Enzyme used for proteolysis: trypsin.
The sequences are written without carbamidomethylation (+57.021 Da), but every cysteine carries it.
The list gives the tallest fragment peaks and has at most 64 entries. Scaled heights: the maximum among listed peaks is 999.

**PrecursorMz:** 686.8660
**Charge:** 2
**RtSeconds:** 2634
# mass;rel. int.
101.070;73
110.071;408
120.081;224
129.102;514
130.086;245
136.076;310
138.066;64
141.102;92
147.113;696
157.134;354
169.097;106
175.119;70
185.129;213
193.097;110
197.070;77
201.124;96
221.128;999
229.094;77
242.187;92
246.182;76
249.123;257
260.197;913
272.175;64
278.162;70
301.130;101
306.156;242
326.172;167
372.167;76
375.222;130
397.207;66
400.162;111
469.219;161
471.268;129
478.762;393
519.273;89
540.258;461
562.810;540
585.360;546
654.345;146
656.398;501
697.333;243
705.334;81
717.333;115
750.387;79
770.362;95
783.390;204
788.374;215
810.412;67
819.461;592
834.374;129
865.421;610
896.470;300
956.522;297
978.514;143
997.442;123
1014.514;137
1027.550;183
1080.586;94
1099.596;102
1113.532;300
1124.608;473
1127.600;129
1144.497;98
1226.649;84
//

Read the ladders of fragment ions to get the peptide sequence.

Since the precursor at m/z 686.8660 has charge 2+, its neutral mass is 1371.717 Da.

With water plus a proton (19.018) as the starting point, the y ladder from the C-terminus reads:
y1 147.113: +128.095 = K
y2 260.197: +113.084 = L/I
y3 375.222: +115.025 = D
y5 585.360: +210.138 = tentatively L/I + P, order unknown
y6 656.398: +71.038 = A
y7 819.461: +163.063 = Y
y8 956.522: +137.061 = H
y9 1027.550: +71.028 = A
y10 1124.608: +97.058 = P
Mass difference, last y ion to MH+: 248.12 = tentatively F + T, order unknown

In the b series, reading runs from the N-terminus and begins at a proton (1.007):
b2 249.123: +248.116 = tentatively F + T, order unknown
b? 717.333: +468.210 = a stretch that the mass alone does not identify
b? 788.374: +71.041 = A
b? 1113.532: +325.158 = a stretch that the mass alone does not identify
Between the last b ion and the whole peptide (MH+ - H2O): 241.18 = tentatively K + L/I, order unknown

Together the steps give [248.116 Da]PAHYA[210.138 Da]DLK, with each open stretch written as its mass. L = Leu or Ile.

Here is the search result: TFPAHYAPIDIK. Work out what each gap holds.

TF accounts for the 248.116 gap (calc. 248.116).
PI accounts for the 210.138 gap (calc. 210.137).
Calculated mass 1371.719 Da; observed 1371.717 Da.

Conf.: 99%
Peak identities:
imm. H: 110.071
imm. F: 120.081
y1-H2O: 129.102
y1-NH3: 130.086
imm. Y: 136.076
int PA-CO: 141.102
y1: 147.113
int PA: 169.097
a2: 221.128
y2-H2O: 242.187
b2: 249.123
y2: 260.197
int HY: 301.130
int PAH: 306.156
int PID: 326.172
int AHY: 372.167
y3: 375.222
int APID: 397.207
int PAHY: 469.219
y8^2: 478.762
int PAHYA: 540.258
y10^2: 562.810
y5: 585.360
y6: 656.398
b6: 717.333
b7-H2O: 770.362
b7: 788.374
y7: 819.461
y8: 956.522
y9: 1027.550
b10: 1113.532
y10: 1124.608